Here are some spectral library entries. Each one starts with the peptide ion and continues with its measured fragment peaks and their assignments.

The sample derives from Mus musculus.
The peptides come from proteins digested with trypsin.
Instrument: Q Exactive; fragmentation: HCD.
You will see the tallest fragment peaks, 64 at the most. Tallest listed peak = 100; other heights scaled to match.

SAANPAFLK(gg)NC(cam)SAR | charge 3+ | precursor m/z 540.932
```
120.081; 46 <Imm-F>
129.101; 9
131.073; 7
131.082; 100 <a2>
136.075; 20
141.066; 7 <b2-18>
141.102; 20 <PA-28 internal>
157.133; 54
159.076; 93 <b2>
169.097; 26 <PA internal>
175.119; 25 <y1>
185.091; 8
185.129; 7
186.087; 20 <AN internal>
199.179; 6
212.103; 20 <b3-18>
230.113; 24 <b3>
232.140; 37
233.164; 41 <FL-28 internal>
246.155; 7 <y2>
257.122; 6 <AAN internal>
261.159; 24 <FL internal>
283.140; 9 <ANP internal>
299.135; 8
316.165; 24 <y3-17>
333.186; 9 <y3>
347.167; 21
354.176; 8 <AANP internal>
356.228; 6 <LK(gg) internal>
371.201; 6
425.208; 12 <y6(2+)>
430.274; 9
476.207; 27
481.742; 18 <y7(2+)>
493.219; 24 <y4>
523.299; 8
532.712; 7
544.275; 7
555.782; 7 <b10-18(2+)>
559.316; 9
589.294; 22
607.261; 68 <y5>
610.219; 7
617.811; 8
639.324; 90 <y10(2+)>
660.363; 7
661.347; 10
714.415; 38
717.352; 7
718.859; 54
732.090; 10
827.495; 9
849.395; 43 <y6>
925.457; 7
962.485; 41 <y7>
1109.555; 40 <y8>
1180.588; 8 <y9>
1277.629; 9 <y10>
```
Probability correct: 90%

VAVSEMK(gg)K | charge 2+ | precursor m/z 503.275
```
70.066; 8
72.081; 100 <Imm-V>
84.045; 12 <Imm-E-18>
84.081; 24 <Imm-K-17>
86.097; 24
87.056; 6
101.071; 10
102.055; 9 <Imm-E>
110.071; 12
115.050; 3
126.055; 4
129.066; 2
129.102; 5 <y1-18>
143.118; 46 <a2>
147.113; 4 <y1>
154.049; 4
159.113; 3 <VS-28 internal>
166.061; 5
171.076; 5
171.113; 61 <b2>
175.119; 12
187.107; 13 <VS internal>
189.087; 16 <SE-28 internal>
202.890; 2
215.102; 2
217.082; 10 <SE internal>
223.155; 4
225.160; 5
234.123; 4
251.150; 9
270.181; 5 <b3>
271.139; 3
274.188; 2
288.203; 4
299.060; 3
312.870; 3
316.883; 5
332.108; 4
332.877; 6
388.230; 5
389.250; 10 <y2>
406.856; 2
408.854; 20
418.221; 7 <y6(2+)>
426.863; 4
498.273; 5
499.263; 6
516.289; 9
520.290; 12 <y3>
530.341; 3
530.762; 3
590.260; 3 <SEMK(gg) internal>
634.790; 2
649.333; 8 <y4>
679.348; 2
689.327; 5
691.335; 2
730.679; 2
736.365; 51 <y5>
745.428; 5
817.425; 2 <y6-18>
835.433; 27 <y6>
885.486; 3
906.470; 13 <y7>
```
Probability correct: 99%

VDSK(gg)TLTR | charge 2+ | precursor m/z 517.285
```
72.081; 86 <Imm-V>
84.045; 13
84.076; 4
84.081; 100
84.086; 5
86.097; 20 <Imm-L/I>
87.056; 5
97.663; 4
102.055; 30
115.050; 7
115.079; 5
115.087; 84
120.081; 13
129.102; 16
141.102; 12
143.082; 58
147.076; 3
169.097; 7
173.128; 4
175.071; 4
175.119; 37 <y1>
187.108; 19 <a2>
198.124; 4
201.086; 5
215.102; 23 <b2>
219.149; 17
271.140; 14
276.167; 13 <y2>
288.202; 16
326.961; 4
329.192; 15
353.218; 6
381.726; 4
389.251; 17 <y3>
401.232; 7 <y6-18(2+)>
410.237; 17 <y6(2+)>
410.731; 5
417.247; 17
430.233; 4 <b7(2+)>
437.215; 4
458.745; 13 <y7-18(2+)>
460.266; 12
467.751; 11 <y7(2+)>
473.235; 5
479.770; 4
490.298; 50 <y4>
508.277; 6 <precursor-18(2+)>
528.277; 6
545.307; 26
559.351; 4
589.300; 5
639.814; 5
640.317; 6
674.343; 17
728.554; 5
732.432; 13 <y5>
761.376; 23
786.417; 13
808.399; 6
819.465; 44 <y6>
848.406; 18
917.426; 6
934.504; 28 <y7>
935.444; 40
```
Probability correct: 99%